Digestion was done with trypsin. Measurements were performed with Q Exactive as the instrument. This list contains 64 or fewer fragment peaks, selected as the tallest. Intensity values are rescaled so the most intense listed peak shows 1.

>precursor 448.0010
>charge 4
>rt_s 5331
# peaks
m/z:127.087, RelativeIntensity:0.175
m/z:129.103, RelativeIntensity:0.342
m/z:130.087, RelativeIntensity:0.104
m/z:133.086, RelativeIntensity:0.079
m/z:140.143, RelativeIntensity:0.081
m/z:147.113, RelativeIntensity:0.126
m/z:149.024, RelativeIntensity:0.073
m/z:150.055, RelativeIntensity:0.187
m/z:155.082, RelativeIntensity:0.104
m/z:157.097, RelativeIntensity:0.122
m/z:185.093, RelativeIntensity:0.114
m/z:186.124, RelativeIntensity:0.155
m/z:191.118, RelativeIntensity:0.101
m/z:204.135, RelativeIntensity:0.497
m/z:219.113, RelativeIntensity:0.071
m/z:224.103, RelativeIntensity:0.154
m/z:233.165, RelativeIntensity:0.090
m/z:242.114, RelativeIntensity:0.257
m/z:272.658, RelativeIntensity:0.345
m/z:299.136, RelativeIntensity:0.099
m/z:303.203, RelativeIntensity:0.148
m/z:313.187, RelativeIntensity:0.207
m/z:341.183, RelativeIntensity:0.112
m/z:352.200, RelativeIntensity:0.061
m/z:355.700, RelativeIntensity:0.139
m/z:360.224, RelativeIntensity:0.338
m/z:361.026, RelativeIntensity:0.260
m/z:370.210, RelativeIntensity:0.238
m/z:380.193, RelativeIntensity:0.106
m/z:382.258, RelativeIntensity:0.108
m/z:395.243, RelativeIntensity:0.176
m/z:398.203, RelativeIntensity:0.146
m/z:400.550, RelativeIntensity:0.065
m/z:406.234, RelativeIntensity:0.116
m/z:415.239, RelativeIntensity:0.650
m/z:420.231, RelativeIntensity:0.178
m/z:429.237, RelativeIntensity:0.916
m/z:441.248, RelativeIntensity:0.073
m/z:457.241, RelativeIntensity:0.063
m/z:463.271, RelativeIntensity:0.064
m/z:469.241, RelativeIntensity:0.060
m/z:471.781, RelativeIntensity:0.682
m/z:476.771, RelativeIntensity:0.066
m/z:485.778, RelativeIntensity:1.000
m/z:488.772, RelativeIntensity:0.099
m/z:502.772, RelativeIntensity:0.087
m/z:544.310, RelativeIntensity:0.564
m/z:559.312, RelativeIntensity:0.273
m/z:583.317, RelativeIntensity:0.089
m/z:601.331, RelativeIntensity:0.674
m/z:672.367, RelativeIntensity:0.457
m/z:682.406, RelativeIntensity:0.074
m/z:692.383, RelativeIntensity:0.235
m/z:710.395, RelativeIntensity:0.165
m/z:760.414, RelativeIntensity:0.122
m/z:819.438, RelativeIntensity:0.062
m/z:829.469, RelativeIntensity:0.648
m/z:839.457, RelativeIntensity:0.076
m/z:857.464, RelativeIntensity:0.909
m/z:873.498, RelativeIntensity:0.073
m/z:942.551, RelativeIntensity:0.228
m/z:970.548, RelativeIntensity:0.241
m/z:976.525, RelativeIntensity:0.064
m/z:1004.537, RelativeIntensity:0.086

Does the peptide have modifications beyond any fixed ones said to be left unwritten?
No, none to report.

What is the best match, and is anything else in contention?
PKRPSGSFIFAGPSGVGK (confidence 0.99)

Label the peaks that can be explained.
* 127.09 = internal GP-28
* 129.10 = y1-18
* 130.09 = y1-17
* 147.11 = y1
* 155.08 = internal GP
* 157.10 = internal GV
* 185.09 = internal PS
* 186.12 = y2-18
* 191.12 = internal FA-28
* 204.14 = y2
* 219.11 = internal FA
* 224.10 = internal PSG-18
* 242.11 = internal PSG
* 272.66 = y6(2+)
* 299.14 = internal GPSG
* 303.20 = y3
* 341.18 = internal PSGV
* 355.70 = b7(2+)
* 360.22 = y4
* 382.26 = b3
* 398.20 = internal PSGVG
* 420.23 = b8-18(2+)
* 429.24 = b8(2+)
* 476.77 = b9-18(2+)
* 485.78 = b9(2+)
* 544.31 = y6
* 559.31 = b10(2+)
* 583.32 = y7-18
* 601.33 = y7
* 672.37 = y8
* 692.38 = b7-18
* 710.40 = b7
* 819.44 = y9
* 829.47 = a8
* 839.46 = b8-18
* 857.46 = b8
* 942.55 = a9
* 970.55 = b9